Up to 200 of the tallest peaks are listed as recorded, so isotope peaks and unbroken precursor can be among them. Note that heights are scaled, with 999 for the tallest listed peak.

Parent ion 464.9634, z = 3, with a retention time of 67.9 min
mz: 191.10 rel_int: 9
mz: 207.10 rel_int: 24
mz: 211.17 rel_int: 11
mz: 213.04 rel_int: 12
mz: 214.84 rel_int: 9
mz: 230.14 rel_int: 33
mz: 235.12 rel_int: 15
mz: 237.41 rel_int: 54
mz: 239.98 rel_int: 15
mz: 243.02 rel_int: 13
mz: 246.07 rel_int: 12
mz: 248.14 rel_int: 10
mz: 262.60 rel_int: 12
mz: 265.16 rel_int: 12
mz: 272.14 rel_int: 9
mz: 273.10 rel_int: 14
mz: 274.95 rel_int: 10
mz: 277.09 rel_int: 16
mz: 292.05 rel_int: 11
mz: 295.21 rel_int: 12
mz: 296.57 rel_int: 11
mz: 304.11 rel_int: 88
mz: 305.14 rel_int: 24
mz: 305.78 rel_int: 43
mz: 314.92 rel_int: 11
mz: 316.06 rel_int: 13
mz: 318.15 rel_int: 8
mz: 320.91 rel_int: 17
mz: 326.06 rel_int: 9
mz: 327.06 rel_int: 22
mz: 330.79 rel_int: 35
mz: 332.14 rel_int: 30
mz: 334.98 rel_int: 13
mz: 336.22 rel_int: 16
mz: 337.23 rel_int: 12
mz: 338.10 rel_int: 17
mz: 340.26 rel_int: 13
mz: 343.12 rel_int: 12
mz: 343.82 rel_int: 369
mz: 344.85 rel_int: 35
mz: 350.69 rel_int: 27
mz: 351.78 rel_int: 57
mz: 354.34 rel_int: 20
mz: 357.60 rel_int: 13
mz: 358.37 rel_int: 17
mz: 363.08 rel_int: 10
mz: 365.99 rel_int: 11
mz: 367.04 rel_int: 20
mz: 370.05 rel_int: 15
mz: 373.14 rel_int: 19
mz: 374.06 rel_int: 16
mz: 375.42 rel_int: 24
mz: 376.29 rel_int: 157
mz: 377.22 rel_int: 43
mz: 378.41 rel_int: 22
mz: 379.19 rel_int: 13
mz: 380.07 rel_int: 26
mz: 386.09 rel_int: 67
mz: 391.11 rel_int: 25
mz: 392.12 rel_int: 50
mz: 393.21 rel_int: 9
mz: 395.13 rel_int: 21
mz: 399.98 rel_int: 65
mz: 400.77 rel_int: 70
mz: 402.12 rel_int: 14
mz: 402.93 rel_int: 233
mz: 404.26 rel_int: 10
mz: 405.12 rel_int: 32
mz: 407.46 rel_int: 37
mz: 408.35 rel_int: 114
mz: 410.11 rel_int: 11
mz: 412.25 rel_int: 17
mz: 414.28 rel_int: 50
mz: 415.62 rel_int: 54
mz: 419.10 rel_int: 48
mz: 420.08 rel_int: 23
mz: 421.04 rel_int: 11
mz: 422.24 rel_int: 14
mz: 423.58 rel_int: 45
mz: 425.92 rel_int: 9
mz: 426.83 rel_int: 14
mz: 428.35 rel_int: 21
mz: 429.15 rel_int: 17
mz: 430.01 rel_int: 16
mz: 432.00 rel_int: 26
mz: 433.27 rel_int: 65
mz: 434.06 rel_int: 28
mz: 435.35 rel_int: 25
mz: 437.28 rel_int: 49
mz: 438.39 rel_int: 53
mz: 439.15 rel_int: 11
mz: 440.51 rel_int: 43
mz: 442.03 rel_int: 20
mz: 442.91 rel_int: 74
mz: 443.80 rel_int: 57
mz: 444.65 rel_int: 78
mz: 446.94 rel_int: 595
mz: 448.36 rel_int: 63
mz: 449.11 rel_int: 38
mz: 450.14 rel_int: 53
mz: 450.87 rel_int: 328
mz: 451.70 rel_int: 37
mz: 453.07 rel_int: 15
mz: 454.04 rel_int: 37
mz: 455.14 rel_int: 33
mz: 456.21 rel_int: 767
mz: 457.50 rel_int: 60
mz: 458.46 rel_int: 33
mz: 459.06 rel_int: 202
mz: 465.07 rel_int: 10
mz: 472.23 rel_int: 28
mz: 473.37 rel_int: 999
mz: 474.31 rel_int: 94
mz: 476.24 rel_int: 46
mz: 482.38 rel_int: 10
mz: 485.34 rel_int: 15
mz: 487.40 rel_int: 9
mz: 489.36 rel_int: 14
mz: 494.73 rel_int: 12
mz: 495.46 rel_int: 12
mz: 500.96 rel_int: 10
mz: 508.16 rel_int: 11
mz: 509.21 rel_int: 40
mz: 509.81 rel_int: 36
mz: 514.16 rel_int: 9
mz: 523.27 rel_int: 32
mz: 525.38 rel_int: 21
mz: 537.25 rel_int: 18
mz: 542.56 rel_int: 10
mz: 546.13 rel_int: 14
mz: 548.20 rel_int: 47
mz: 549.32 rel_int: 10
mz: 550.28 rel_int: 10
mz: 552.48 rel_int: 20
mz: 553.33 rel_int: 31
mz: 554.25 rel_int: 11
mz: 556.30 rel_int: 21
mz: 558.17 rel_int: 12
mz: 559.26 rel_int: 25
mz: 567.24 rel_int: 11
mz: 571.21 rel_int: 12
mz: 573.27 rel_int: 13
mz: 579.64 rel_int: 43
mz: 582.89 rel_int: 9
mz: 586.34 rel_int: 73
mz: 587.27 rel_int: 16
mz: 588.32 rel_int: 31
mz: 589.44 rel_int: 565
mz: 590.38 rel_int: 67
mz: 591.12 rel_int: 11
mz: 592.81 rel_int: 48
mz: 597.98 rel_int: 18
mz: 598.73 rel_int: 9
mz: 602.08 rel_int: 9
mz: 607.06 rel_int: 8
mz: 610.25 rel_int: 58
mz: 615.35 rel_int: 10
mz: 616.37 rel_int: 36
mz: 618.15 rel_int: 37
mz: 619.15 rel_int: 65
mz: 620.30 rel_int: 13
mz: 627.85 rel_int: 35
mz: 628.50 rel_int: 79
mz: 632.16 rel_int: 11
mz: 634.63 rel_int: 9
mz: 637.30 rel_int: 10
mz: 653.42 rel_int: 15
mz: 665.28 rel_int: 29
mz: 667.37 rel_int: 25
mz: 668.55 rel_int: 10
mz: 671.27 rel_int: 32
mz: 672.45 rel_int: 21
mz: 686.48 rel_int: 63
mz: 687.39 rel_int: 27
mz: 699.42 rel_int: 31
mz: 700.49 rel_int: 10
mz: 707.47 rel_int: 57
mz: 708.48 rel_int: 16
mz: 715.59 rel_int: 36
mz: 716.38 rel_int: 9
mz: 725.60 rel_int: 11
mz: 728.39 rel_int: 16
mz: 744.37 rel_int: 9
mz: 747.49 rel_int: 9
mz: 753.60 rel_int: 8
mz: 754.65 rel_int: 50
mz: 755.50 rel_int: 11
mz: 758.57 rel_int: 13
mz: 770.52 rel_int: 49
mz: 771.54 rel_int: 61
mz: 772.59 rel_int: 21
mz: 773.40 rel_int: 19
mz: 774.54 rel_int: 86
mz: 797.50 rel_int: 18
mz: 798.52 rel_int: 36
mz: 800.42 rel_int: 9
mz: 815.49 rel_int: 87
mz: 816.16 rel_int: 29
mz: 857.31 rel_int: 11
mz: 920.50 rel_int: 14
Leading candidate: (tmt)-FVIPPHPK(tmt) - 99%
Elemental formula: C63[13C]8H111N13[15N]2O13
Monoisotopic mass: 1391.8695 Da
Matched intensity: 28%
Backbone bonds with an ion: 4 of 7
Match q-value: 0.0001
Species: Homo sapiens
Precursor neutral mass: 1391.868 Da
Marked peaks: 343.82 b4++, 376.29 y1, 402.93 y5++, 473.37 y2, 474.31 y2 M+1, 589.44 b3, 590.38 b3 M+1, 686.48 b4, 687.39 b4 M+1, 707.47 y4, 708.48 y4 M+1

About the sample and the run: Source species: Homo sapiens. The sample: fraction: 5. Enzyme: trypsin. Fragmentation by CID; spectra measured on Orbitrap Fusion Lumos. Expect fragment mass errors of up to 0.5 m/z.